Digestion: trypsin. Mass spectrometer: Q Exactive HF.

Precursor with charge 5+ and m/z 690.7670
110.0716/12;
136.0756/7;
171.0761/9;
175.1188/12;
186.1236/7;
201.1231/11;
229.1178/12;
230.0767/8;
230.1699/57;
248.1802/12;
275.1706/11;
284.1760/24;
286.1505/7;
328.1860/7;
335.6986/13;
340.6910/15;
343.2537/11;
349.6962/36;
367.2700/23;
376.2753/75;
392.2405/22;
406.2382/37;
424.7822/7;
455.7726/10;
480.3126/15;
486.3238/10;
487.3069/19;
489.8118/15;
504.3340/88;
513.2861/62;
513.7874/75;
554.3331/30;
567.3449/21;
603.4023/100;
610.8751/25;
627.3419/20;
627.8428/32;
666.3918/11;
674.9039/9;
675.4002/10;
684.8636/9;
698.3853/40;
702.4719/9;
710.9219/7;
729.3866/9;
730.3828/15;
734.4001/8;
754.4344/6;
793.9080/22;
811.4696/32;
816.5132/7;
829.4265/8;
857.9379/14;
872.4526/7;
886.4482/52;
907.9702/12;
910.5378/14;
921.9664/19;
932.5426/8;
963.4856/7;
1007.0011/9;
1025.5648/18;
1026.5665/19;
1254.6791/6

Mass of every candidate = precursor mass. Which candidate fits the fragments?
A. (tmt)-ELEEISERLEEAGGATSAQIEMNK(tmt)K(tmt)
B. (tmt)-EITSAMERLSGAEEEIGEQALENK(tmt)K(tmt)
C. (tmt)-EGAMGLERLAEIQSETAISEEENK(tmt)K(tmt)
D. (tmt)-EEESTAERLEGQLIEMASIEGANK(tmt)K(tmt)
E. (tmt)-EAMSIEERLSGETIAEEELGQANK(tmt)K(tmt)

Answer: A

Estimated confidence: 99%
Peak identities: 376.2753 [y1] | 367.2700 [y2^2] | 489.8118 [y4^2] | 554.3331 [y5^2] | 610.8751 [y6^2] | 674.9039 [y7^2] | 730.3828 [b4] | 729.3866 [b10^2] | 793.9080 [b11^2] | 829.4265 [b12^2] | 857.9379 [b13^2] | 886.4482 [b14^2] | 921.9664 [b15^2] | 666.3918 [y7-17^2] | 963.4856 [b16-18^2] | 1007.0011 [b17-18^2] | 230.1699 [whole tag] | 675.4002 [y7^2 isotope]
Further peaks fit a co-eluting peptide: (tmt)-LHSMIVDLDNVVQK(tmt) (3+, m/z 690.39): 480.3126 [b2] | 504.3340 [y2] | 567.3449 [b3] | 603.4023 [y3] | 698.3853 [b4] | 702.4719 [y4] | 811.4696 [b5] | 816.5132 [y5] | 910.5378 [b6] | 1025.5648 [b7]